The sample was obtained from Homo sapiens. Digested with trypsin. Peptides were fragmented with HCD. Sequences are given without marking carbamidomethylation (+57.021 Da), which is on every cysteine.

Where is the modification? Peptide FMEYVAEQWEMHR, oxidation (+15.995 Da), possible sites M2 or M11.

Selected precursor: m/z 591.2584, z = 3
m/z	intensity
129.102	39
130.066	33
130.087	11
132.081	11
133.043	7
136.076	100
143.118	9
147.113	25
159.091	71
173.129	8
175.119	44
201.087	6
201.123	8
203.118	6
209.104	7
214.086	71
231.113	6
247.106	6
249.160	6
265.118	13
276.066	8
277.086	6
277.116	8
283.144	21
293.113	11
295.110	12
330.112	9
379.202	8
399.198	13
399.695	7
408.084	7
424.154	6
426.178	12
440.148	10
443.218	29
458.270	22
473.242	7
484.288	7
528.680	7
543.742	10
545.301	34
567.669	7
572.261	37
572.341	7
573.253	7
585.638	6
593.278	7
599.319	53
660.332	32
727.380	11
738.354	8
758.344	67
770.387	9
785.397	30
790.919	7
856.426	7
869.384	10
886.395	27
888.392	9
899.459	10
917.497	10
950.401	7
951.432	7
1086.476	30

A fit to y4 at 572.261, y5 at 758.344 and y8 at 1086.476 is obtained with M2 and not with M11. The modified site is M2, giving FM[Oxidation]EYVAEQWEMHR.

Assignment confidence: 99%
Assigned peaks: 175.119 y1, 443.218 y3, 572.261 y4, 758.344 y5, 886.395 y6, 1086.476 y8, 543.742 y8²⁺, 593.278 y9²⁺, 295.110 b2, 424.154 b3, 231.113 b2-CH4SO, 440.148 internal M[Oxidation]EY, 136.076 Y immonium, 159.091 W immonium